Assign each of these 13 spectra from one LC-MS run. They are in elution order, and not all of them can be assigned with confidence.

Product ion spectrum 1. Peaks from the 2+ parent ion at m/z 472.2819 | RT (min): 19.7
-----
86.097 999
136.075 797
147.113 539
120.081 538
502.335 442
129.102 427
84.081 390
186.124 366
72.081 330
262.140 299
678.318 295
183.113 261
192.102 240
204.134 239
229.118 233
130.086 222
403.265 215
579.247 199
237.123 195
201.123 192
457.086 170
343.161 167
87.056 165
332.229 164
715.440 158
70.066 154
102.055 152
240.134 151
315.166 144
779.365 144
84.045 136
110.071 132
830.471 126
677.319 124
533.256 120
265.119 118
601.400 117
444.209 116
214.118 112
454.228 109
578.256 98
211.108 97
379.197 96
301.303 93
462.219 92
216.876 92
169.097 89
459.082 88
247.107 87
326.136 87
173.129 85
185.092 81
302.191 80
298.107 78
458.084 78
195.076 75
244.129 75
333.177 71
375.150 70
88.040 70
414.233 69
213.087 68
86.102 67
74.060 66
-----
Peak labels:
147.113  y(1)
332.229  y(2)
403.265  y(3)
502.335  y(4)
601.400  y(5)
715.440  y(6)
830.471  y(7)
229.118  b(2)
343.161  b(3)
129.102  y(1)-H2O
130.086  y(1)-NH3
211.108  b(2)-H2O
326.136  b(3)-NH3
201.123  a(2)
315.166  a(3)
72.081  imm V
84.081  imm K-NH3
86.097  imm L/I
87.056  imm N
88.040  imm D
Proposed peptides:
* LDNVVAK[Carbamidomethyl]K - likely, 75%

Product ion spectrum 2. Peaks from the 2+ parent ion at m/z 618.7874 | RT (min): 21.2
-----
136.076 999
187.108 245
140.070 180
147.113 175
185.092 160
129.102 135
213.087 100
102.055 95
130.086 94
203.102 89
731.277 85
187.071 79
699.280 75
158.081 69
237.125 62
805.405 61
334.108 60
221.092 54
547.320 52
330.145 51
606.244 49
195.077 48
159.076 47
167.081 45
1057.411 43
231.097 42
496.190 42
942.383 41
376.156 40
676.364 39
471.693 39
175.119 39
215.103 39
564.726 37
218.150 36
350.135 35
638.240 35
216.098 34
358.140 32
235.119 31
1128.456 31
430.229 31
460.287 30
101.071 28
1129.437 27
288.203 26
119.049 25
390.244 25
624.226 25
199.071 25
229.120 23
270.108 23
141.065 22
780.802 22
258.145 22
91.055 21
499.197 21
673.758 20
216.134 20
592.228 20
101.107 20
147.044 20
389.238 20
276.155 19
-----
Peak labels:
175.119  y(1)
460.287  y(4)
547.320  y(5)
676.364  y(6)
805.405  y(7)
199.071  b(2)-H2O
102.055  a(1)
101.071  imm Q
Proposed peptides:
* ESSQEQ[Deamidated]SSVVR - likely, 80%

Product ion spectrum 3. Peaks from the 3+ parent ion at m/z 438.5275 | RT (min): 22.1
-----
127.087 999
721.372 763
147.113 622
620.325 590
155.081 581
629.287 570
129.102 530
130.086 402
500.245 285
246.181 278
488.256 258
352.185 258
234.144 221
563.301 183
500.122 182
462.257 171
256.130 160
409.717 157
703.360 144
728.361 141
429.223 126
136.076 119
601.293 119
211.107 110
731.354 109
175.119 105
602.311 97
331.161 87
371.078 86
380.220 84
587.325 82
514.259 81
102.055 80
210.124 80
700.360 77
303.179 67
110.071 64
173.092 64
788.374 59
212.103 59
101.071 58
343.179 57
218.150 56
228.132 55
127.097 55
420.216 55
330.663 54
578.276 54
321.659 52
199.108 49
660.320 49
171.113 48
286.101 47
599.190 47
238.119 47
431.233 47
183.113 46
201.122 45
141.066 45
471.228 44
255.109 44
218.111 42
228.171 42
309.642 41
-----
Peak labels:
175.119  y(1)
303.179  y(2)
431.233  y(3)
488.256  y(4)
587.325  y(5)
371.078  b(4)
500.122  b(5)
599.190  b(6)
471.228  y(4)-NH3
101.071  imm Q
102.055  imm E
Proposed peptides:
* SGSDEVQVGQQR with an aluminium ion in place of three protons (+23.958 Da) (unlocalised) - toss-up, 40%

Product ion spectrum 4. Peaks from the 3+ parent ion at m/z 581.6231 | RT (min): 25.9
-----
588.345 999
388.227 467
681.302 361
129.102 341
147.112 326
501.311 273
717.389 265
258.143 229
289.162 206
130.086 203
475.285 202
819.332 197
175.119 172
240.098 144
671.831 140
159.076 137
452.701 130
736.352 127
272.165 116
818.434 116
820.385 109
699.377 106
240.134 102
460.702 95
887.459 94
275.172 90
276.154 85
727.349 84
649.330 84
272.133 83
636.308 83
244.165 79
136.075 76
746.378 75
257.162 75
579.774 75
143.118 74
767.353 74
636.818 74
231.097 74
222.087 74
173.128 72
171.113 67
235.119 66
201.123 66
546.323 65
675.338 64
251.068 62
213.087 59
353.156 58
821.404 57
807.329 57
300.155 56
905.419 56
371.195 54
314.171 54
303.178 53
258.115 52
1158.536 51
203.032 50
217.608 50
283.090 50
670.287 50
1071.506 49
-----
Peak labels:
147.112  y(1)
276.154  y(2)
1071.506  y(8)
1158.536  y(9)
579.774  y(9)^2+
636.308  y(10)^2+
671.831  y(11)^2+
736.352  y(12)^2+
821.404  y(14)^2+
159.076  b(2)
129.102  y(1)-H2O
130.086  y(1)-NH3
258.143  y(2)-H2O
727.349  y(12)-H2O^2+
244.165  a(3)
300.155  internal GLE
314.171  internal LEA
Proposed peptides:
* TGLEAISNHK[Carbamidomethyl]ETEEK - toss-up, 40%
* TGLEAISNH[Carbamidomethyl]KETEEK - long shot, 20%
* TGLEAISNHKETE[Carbamidomethyl]EK - long shot, 5%
* TGLEAISNHKE[Carbamidomethyl]TEEK - long shot, 5%
Too few site-determining ions to place the modification firmly.

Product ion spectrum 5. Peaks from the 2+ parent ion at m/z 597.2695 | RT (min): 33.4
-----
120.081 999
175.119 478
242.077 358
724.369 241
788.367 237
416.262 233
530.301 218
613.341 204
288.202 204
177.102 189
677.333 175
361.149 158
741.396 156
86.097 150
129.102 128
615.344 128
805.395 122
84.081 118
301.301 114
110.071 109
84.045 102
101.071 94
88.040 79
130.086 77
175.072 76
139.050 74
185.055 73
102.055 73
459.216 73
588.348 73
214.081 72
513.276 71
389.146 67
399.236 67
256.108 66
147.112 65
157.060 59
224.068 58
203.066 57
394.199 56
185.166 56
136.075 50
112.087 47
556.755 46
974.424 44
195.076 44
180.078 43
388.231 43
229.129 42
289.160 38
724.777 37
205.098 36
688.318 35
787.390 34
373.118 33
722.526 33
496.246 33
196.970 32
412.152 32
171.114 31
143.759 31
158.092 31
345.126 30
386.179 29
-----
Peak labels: none
Proposed peptides: unknown

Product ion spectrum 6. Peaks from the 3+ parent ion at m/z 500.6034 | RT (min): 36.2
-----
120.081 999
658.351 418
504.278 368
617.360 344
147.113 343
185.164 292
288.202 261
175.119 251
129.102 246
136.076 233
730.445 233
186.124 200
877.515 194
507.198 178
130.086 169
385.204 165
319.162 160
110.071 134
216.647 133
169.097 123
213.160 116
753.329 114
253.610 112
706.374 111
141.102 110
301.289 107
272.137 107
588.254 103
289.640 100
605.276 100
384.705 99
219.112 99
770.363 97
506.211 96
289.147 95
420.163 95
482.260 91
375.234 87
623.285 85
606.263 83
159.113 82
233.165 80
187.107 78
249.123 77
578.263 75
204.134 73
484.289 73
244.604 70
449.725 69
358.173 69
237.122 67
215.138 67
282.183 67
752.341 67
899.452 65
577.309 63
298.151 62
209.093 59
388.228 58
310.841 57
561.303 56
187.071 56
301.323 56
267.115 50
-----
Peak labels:
147.113  y(1)
319.162  y(3)
504.278  y(4)
617.360  y(5)
730.445  y(6)
877.515  y(7)
623.285  b(6)
770.363  b(7)
129.102  y(1)-H2O
130.086  y(1)-NH3
420.163  b(4)-NH3
506.211  b(5)-H2O
507.198  b(5)-NH3
253.610  b(5)-H2O^2+
605.276  b(6)-H2O
606.263  b(6)-NH3
752.341  b(7)-H2O
753.329  b(7)-NH3
159.113  internal SV-CO
169.097  internal SV-H2O
187.107  internal SV
358.173  internal K[Carbamidomethyl]GD
110.071  imm H
120.081  imm F
Proposed peptides:
* QGHNSVFLIK[Carbamidomethyl]GDK - likely, 70%

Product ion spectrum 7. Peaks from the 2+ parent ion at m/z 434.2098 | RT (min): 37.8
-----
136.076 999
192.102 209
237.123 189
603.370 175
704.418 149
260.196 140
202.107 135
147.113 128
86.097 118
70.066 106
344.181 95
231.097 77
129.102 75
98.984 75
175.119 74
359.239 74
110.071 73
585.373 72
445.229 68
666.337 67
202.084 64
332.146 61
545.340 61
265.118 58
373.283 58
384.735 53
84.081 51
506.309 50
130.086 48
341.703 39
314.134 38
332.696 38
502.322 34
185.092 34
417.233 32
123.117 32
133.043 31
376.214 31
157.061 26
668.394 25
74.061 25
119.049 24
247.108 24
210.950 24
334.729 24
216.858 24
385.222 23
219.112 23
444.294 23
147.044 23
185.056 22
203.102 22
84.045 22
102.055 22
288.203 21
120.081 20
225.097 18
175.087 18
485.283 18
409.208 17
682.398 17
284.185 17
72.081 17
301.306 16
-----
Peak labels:
175.119  y(1)
288.203  y(2)
359.239  y(3)
506.309  y(4)
666.337  y(5)
202.084  b(2)
185.056  b(2)-NH3
86.097  imm L/I
120.081  imm F
133.043  imm C(cam)
Proposed peptides:
* SNC[Carbamidomethyl]FAIR - very likely, 85%
Share of listed intensity explained: 12% | Species: Homo sapiens

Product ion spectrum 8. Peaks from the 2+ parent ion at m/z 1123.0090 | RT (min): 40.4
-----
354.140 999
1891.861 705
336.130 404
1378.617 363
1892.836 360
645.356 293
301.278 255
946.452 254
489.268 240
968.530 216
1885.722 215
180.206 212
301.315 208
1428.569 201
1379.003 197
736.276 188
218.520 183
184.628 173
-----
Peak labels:
489.268  y(4)
645.356  y(6)
1378.617  y(13)
1891.861  y(18)
946.452  y(18)^2+
354.140  b(3)
1428.569  b(13)
336.130  b(3)-H2O
736.276  b(7)-H2O
Proposed peptides:
* SEHPESSLSSEEETAGVENVK - very likely, 90%
Share of listed intensity explained: 64% | Species: Homo sapiens

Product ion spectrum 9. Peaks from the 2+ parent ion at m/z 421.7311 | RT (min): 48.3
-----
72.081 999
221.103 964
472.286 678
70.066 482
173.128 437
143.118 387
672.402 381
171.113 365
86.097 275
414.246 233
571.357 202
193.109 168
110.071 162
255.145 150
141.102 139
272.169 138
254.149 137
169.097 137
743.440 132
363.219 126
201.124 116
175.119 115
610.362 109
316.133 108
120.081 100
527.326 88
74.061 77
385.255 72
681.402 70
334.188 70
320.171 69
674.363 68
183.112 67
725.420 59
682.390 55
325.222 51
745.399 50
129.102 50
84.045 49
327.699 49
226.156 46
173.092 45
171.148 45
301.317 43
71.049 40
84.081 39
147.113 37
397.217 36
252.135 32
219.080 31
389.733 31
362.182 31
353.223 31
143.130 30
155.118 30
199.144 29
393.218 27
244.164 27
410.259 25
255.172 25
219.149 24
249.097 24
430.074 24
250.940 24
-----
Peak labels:
175.119  y(1)
414.246  y(4)
527.326  y(5)
674.363  y(6)
745.399  y(7)
169.097  b(2)
316.133  b(3)
397.217  y(4)-NH3
610.362  y(6)-CH4SO
681.402  y(7)-CH4SO
252.135  b(3)-CH4SO
141.102  a(2)
389.733  precursor-CH4SO^2+
70.066  imm P
86.097  imm L/I
Proposed peptides:
* PAM[Oxidation]LPAAR - likely, 75%

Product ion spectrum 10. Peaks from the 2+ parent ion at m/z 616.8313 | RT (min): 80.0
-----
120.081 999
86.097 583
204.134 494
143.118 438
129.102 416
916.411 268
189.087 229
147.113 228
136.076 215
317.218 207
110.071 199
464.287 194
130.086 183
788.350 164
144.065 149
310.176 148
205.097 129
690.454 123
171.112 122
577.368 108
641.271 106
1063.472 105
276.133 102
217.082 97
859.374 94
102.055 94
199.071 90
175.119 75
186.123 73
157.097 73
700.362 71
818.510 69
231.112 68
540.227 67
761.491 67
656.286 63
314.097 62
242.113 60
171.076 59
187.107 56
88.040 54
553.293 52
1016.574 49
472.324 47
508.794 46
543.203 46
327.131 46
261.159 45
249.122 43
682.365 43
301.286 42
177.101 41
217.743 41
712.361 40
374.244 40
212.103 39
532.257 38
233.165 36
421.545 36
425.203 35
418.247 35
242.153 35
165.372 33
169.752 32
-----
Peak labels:
147.113  y(1)
204.134  y(2)
317.218  y(3)
464.287  y(4)
577.368  y(5)
690.454  y(6)
761.491  y(7)
818.510  y(8)
1016.574  y(10)
508.794  y(10)^2+
217.082  b(2)
314.097  b(3)
543.203  b(6)
656.286  b(7)
129.102  y(1)-H2O
130.086  y(1)-NH3
186.123  y(2)-H2O
187.107  y(2)-NH3
199.071  b(2)-H2O
88.040  a(1)
189.087  a(2)
143.118  internal IG-CO
171.112  internal IG
233.165  internal LF-CO
261.159  internal LF
327.131  internal D[Dehydrated]TGA
374.244  internal LLF
86.097  imm L/I
120.081  imm F
Proposed peptides:
* DTD[Dehydrated]TGALLFIGK - likely, 70%
* DTDT[Dehydrated]GALLFIGK - long shot, 20%
Too few site-determining ions to place the modification firmly.

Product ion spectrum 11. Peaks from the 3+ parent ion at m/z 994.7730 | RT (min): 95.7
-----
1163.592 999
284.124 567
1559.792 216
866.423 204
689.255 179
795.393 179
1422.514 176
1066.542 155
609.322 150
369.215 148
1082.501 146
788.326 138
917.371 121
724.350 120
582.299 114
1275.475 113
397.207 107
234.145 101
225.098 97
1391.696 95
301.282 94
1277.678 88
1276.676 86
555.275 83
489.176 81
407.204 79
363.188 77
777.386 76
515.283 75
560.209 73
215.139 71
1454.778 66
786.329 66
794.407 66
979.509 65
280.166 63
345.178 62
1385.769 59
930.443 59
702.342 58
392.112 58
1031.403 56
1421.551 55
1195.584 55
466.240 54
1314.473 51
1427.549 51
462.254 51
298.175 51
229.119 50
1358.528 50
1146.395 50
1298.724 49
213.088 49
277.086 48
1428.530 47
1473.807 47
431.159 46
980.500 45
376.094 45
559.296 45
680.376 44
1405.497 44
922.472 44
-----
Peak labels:
466.240  y(4)
680.376  y(6)
794.407  y(7)
922.472  y(8)
1082.501  y(9)
1195.584  y(10)
229.119  b(2)
777.386  y(7)-NH3
Proposed peptides:
* IDEC[Carbamidomethyl]ESGIHNC[Carbamidomethyl]LPDFIC[Carbamidomethyl]QNTLGSFR - very likely, 90%
Share of listed intensity explained: 8% | Species: Homo sapiens

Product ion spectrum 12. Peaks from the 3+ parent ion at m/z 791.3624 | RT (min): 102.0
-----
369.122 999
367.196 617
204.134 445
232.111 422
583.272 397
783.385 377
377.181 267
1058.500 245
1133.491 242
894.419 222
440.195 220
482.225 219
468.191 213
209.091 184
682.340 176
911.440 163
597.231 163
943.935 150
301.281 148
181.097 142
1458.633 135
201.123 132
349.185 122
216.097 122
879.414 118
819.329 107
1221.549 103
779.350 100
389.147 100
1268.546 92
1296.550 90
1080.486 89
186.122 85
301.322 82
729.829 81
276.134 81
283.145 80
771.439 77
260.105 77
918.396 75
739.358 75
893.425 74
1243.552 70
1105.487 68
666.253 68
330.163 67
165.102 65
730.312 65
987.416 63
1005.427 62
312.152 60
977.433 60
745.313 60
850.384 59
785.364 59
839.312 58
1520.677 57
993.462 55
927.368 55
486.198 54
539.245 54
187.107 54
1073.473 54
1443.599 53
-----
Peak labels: none
Proposed peptides: no confident match

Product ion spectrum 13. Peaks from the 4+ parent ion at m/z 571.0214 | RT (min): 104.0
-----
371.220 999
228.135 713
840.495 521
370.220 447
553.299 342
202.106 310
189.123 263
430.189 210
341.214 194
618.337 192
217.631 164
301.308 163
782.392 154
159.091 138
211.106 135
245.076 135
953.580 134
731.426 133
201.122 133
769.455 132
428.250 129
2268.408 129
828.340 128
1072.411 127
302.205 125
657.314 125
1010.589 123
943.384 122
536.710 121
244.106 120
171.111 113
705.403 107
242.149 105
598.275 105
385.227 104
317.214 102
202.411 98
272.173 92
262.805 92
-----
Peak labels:
618.337  y(5)
731.426  y(6)
228.135  b(2)
341.214  b(3)
428.250  b(4)
828.340  b(7)
943.384  b(8)
1072.411  b(9)
211.106  b(2)-NH3
Proposed peptides:
* VQLSNDFDEYIMAIEQTIK + an aluminium ion in place of three protons (+23.958 Da) (site open) - toss-up, 40%

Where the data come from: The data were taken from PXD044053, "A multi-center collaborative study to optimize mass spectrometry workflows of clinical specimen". The biological source of the sample is Homo sapiens. Proteins were cut into peptides with trypsin. Peptide fragmentation: HCD.